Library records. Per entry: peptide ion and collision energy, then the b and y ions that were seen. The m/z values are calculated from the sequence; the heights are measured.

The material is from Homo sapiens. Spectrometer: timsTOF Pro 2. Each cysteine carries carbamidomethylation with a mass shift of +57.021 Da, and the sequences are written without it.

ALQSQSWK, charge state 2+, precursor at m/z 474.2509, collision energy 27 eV
313.187,146 = b3
333.192,221 = y2
420.224,132 = y3
528.278,166 = b5
548.283,183 = y4
635.315,1000 = y5
763.373,685 = y6
876.457,132 = y7

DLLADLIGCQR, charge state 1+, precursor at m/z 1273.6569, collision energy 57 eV
229.118,309 = b2
413.239,93 = b4
520.230,301 = y4
528.266,249 = b5
641.350,327 = b6
754.435,1000 = b7

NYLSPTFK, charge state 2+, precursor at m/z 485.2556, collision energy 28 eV
278.114,149 = b2
294.181,132 = y2
391.198,114 = b3
395.229,210 = y3
478.230,66 = b4
492.282,456 = y4
579.314,540 = y5
676.330,81 = b6
692.398,1000 = y6
823.398,51 = b7
855.461,58 = y7

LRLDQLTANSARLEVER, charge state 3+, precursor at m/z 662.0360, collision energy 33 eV
403.230,505 = y3
480.267,660 = y8^2
498.303,1000 = b4
532.273,311 = y4
623.331,543 = y11^2
626.362,728 = b5
645.357,505 = y5
670.376,485 = b12^2
679.873,903 = y12^2
739.446,524 = b6
743.902,612 = y13^2
791.439,854 = b14^2
801.416,476 = y14^2
840.494,359 = b7
840.973,534 = b15^2
857.958,699 = y15^2
905.495,922 = b16^2
911.531,408 = b8
959.527,534 = y8
1025.574,447 = b9
1073.570,495 = y9

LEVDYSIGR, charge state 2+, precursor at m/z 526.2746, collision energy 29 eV
232.140,379 = y2
243.134,451 = b2
345.224,179 = y3
432.257,354 = y4
595.320,487 = y5
710.347,928 = y6
809.415,1000 = y7
938.458,261 = y8

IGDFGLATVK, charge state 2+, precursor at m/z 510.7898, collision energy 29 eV
246.181,120 = y2
286.140,95 = b3
347.229,140 = y3
418.266,150 = y4
490.230,96 = b5
531.350,173 = y5
588.372,336 = y6
603.314,77 = b6
735.440,129 = y7
850.467,274 = y8
907.488,1000 = y9

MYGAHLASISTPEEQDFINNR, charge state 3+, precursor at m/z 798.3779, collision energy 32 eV
289.162,121 = y2
295.111,343 = b2
403.205,254 = y3
472.737,262 = b9^2
516.253,314 = b10^2
516.289,319 = y4
560.229,347 = b5
631.294,1000 = y10^2
663.357,319 = y5
673.313,230 = b6
679.824,121 = b13^2
681.818,351 = y11^2
744.345,190 = b14^2
744.350,234 = b7
778.384,327 = y6
781.876,194 = y13^2
808.375,375 = b15^2
831.382,44 = b8
860.910,169 = y15^2
865.888,105 = b16^2
906.443,278 = y7
939.422,202 = b17^2
944.466,311 = b9
995.964,194 = b18^2
1031.498,145 = b10
1035.485,198 = y8
1132.546,290 = b11
1164.528,89 = y9
1261.581,190 = y10
1358.641,290 = b13

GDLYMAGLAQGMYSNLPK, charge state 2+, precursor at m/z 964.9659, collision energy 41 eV
244.166,534 = y2
357.250,534 = y3
449.203,305 = b4
471.293,1000 = y4
558.325,271 = y5
580.244,398 = b5
651.281,110 = b6
708.302,466 = b7
721.388,585 = y6
821.386,415 = b8
852.428,331 = y7
892.423,407 = b9
909.450,347 = y8
1020.482,169 = b10
1037.508,322 = y9
1077.503,102 = b11
1108.546,263 = y10
1221.630,517 = y11
1278.651,466 = y12
1349.688,203 = y13

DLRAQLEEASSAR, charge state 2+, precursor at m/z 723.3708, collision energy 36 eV
385.219,575 = b3
491.257,1000 = y5
584.315,525 = b5
620.300,550 = y6
697.399,312 = b6
749.342,625 = y7
826.442,488 = b7
862.427,562 = y8
955.484,525 = b8
990.485,325 = y9
1061.522,150 = y10
1113.553,363 = b10
1200.585,125 = b11

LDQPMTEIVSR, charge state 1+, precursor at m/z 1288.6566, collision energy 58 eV
474.303,789 = y4
815.360,479 = b7
928.444,141 = b8
932.487,916 = y8
1060.546,1000 = y9

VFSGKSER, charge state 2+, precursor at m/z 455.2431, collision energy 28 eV
247.144,119 = b2
334.176,114 = b3
391.194,225 = y3
391.198,183 = b4
519.289,200 = y4
519.293,94 = b5
576.310,178 = y5
663.342,1000 = y6
735.367,54 = b7
810.410,361 = y7

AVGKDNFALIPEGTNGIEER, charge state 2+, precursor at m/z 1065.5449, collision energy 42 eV
433.204,291 = y3
471.256,360 = b5
585.299,1000 = b6
603.310,256 = y5
732.367,640 = b7
803.405,151 = b8
875.422,407 = y8
916.489,791 = b9
1029.573,442 = b10
1101.517,651 = y10
1255.668,453 = b12
1398.722,314 = y13

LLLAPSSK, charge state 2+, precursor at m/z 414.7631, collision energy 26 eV
227.175,199 = b2
340.259,134 = b3
418.230,197 = y4
489.267,490 = y5
602.351,1000 = y6
715.435,816 = y7